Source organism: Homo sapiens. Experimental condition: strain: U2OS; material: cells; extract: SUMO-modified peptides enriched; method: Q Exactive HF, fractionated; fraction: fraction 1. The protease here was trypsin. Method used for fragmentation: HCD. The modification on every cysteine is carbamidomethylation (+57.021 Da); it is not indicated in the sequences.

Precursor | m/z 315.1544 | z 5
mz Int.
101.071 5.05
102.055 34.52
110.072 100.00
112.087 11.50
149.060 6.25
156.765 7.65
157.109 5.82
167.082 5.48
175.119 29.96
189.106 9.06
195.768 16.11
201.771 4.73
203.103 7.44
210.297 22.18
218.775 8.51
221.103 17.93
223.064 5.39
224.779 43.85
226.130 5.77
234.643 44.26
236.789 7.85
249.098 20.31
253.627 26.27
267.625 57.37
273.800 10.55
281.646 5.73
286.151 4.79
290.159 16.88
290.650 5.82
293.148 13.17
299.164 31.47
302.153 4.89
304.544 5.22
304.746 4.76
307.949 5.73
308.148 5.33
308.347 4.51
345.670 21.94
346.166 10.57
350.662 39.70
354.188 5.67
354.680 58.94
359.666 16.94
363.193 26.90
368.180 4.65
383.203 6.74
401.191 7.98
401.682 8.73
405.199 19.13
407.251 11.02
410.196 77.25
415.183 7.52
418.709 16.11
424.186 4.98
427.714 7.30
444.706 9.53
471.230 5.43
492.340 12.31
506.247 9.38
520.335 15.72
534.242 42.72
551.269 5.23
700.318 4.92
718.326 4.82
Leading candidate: [Gln->pyro-Glu]-QHREPSEQEHRR
Reliability: confident
Other contenders: none close
Modifications: cyclisation to pyroglutamate on the N-terminus
Protein match: Smad nuclear-interacting protein 1 (SNIP1, Q8TAD8)
Species: Homo sapiens
Measured neutral mass: 1570.736 Da
Marked peaks: 101.07 Q immonium; 102.06 E immonium; 110.07 H immonium; 112.09 R-NH3 immonium; 156.77 y3(3+); 157.11 y1-H2O; 175.12 y1; 203.10 b3(2+); 221.10 a2; 226.13 y3-NH3(2+); 234.64 y3(2+); 249.10 b2; 267.63 b4(2+); 286.15 int RE; 290.16 y4-H2O(2+); 290.65 y4-NH3(2+); 299.16 y4(2+); 350.66 b6-H2O(2+); 354.19 y5-H2O(2+); 354.68 y5-NH3(2+); 359.67 b6(2+); 363.19 y5(2+); 383.20 int REP; 405.20 b3; 415.18 b7-H2O(2+); 418.71 y6-H2O(2+); 424.19 b7(2+); 427.71 y6(2+); 471.23 y7(2+); 506.25 a4; 534.24 b4; 551.27 int QEHR; 700.32 b6-H2O; 718.33 b6